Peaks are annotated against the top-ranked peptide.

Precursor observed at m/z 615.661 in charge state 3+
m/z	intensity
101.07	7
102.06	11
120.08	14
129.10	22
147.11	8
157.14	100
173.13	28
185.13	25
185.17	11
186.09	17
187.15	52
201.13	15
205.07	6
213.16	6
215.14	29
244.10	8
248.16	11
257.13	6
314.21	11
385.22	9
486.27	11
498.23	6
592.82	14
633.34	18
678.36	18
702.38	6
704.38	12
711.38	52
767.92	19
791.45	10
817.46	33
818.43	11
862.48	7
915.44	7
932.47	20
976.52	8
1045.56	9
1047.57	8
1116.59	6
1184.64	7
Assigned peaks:
y10+	1184.64
y10++	592.82
b2+ +TV	201.13
a2+	173.13
Peptide: TVMSIEPIEEEKVGQR
Estimated probability: 60%
Precursor neutral mass: 1843.961 Da

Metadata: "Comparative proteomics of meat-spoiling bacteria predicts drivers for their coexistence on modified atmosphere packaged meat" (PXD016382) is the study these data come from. The sample: material: bacterial cells; medium: meat simulation medium; time: exponential growth phase. Proteolytic enzyme: trypsin. Instrument: Q Exactive HF-X (fragmentation by HCD).